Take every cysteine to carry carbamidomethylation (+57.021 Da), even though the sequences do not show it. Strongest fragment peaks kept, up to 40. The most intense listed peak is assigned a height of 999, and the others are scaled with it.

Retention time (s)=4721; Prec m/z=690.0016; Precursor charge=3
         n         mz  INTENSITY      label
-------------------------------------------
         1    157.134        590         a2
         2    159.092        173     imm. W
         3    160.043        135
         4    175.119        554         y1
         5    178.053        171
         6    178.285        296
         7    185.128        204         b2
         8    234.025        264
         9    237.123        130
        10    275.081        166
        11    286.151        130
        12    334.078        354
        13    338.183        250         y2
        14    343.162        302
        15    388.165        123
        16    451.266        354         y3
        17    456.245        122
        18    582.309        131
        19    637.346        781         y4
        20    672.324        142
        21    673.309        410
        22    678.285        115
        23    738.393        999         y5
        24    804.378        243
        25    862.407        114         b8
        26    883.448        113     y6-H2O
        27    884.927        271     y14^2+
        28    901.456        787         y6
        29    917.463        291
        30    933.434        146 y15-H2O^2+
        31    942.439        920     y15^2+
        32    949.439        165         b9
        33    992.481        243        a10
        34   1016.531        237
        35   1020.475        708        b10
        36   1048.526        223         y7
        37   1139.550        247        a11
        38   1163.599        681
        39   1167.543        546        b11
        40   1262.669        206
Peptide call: ALDSFRGDSAFYTWLYR
Assignment confidence: very strong, 99%
Mods: none
Theoretical neutral mass: 2066.9850 Da
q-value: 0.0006
Protein: ECF RNA polymerase sigma-E factor (rpoE, P0AGB8)
Position in protein: 60-76
Taxon: Escherichia coli
Residues whose order the peaks leave open: A1-L2, S4-D8

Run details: The biological material was derived from Escherichia coli. The study develops and validates false-discovery-rate estimation for protein-protein interactions identified by crosslinking mass spectrometry in E. coli. In this dataset, complexes affinity-purified from E. coli K12 strains with endogenously SPA-tagged RpoB, NusG or YacL were crosslinked with the photoactivatable crosslinker sulfo-SDA. Crosslinked peptides were separated by size exclusion and acquired per fraction in duplicate injections to map the binding site of YacL on RNA polymerase. Anti-FLAG pulldown with TEV elution; sulfo-SDA crosslinking (50-1000 µM) with UV stimulation at 365 nm; LysC/trypsin digestion; Superdex peptide SEC fractionation; nanoLC on 50 cm EASY-Spray C18; Orbitrap Fusion Lumos DDA with HCD; xiSEARCH. Proteins were subjected to digestion with trypsin. Instrument = Orbitrap Fusion Lumos.